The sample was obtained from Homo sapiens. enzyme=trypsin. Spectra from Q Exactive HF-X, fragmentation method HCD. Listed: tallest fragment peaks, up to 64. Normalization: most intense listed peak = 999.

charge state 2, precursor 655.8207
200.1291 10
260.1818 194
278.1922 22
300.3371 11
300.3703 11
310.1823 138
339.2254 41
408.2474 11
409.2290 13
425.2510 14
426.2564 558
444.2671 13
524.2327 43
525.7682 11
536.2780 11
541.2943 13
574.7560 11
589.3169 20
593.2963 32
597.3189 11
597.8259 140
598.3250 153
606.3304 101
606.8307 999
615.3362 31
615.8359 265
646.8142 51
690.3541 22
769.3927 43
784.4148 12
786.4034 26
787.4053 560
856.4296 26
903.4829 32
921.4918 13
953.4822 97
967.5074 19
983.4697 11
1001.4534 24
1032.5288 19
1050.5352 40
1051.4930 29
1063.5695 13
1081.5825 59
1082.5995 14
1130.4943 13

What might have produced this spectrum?
R(+6.02)PPS(+79.97)PPGPEER(+6.02)
Certainty: confident

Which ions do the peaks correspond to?
y(2)	310.1823
y(4)	536.2780
y(5)	593.2963
y(6)	690.3541
y(7)	787.4053
y(10)(2+)	574.7560
b(2)	260.1818
b(4)	524.2327
b(9)	1001.4534
b(10)	1130.4943
y(7)-H2O	769.3927
y(8)-H3PO4	856.4296
y(9)-H3PO4	953.4822
y(10)-H3PO4	1050.5352
y(10)-H3PO4(2+)	525.7682
b(3)-H2O	339.2254
b(4)-H3PO4	426.2564
b(9)-H3PO4	903.4829
b(10)-H3PO4	1032.5288
p-H3PO4(2+)	606.8307
p-H2O(2+)	646.8142

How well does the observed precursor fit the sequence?
Theoretical m/z = 655.8182, thus error = +3.8 ppm.